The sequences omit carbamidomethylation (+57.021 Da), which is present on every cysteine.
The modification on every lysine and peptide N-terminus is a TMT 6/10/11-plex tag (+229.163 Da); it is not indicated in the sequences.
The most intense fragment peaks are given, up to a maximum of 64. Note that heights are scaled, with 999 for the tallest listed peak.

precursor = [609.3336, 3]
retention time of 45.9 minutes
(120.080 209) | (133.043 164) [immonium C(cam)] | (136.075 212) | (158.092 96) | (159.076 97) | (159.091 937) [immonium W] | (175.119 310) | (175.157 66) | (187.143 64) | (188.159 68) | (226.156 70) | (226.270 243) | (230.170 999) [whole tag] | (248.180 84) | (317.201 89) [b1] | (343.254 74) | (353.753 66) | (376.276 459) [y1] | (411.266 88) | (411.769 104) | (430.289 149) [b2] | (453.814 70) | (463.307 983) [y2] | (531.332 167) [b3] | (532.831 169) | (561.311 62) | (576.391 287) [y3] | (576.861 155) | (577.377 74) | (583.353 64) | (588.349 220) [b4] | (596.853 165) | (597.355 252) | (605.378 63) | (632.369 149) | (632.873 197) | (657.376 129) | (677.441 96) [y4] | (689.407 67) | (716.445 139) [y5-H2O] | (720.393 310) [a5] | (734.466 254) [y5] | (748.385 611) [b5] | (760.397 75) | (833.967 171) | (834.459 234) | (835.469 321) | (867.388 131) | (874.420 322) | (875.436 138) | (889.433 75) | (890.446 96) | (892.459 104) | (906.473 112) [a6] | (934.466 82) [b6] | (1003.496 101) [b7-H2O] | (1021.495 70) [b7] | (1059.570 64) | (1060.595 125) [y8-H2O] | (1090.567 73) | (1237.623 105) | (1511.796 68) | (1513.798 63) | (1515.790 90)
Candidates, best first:
1) SLTGCWSAGTISK (prob. 99%)
Chemical formula: C74[13C]8H134N18[15N]2O24S
Protein's organism: Homo sapiens
Order not shown by the fragments: none

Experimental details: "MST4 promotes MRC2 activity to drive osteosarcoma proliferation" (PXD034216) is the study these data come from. In terms of species, the sample is from Homo sapiens. The sample: strain: SaOS-2; material: osteosarcoma cells; tmt mix: MST4 overexpression and empty vector control, three replicates each. The digestion used trypsin. The measurements used Orbitrap Fusion as the mass spectrometer and HCD for fragmentation.